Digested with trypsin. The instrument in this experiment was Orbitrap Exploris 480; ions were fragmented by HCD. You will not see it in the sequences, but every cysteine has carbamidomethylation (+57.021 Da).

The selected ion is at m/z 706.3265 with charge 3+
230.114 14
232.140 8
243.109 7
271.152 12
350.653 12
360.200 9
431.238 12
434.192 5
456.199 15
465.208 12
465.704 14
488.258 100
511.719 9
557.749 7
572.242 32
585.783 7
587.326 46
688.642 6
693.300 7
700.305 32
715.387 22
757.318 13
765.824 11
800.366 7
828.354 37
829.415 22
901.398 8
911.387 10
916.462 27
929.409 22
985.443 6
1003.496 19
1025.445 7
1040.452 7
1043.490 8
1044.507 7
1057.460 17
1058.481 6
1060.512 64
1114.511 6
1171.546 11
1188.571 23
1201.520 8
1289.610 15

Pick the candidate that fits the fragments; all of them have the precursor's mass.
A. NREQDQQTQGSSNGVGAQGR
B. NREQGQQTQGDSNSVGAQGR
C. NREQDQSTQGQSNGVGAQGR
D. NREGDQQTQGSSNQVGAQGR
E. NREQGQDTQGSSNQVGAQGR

D; NREGDQQTQGSSNQVGAQGR. Counting the matched b and y ions gives 7 for A, 7 for B, 7 for C, 22 for D and 20 for E.

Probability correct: 99%
Ions assigned:
ion	m/z
y5	488.258
y11	1060.512
y6	587.326
b7	828.354
b6	700.305
b5	572.242
y9	916.462
y12	1188.571
y7	715.387
b8	929.409
y10	1003.496
b9	1057.460
y13	1289.610
b8-H2O++	456.199
internal-QT	230.114
b14-NH3++	757.318
b8++	465.208
b6++	350.653
y4	431.238
b2	271.152
b14++	765.824
y12-NH3	1171.546
b8-H2O	911.387
y3	360.200
y11-NH3	1043.490
b11	1201.520
y2	232.140
y12-H2O++	585.783
b10++	557.749
a7	800.366
internal-NQ	243.109
b9-NH3	1040.452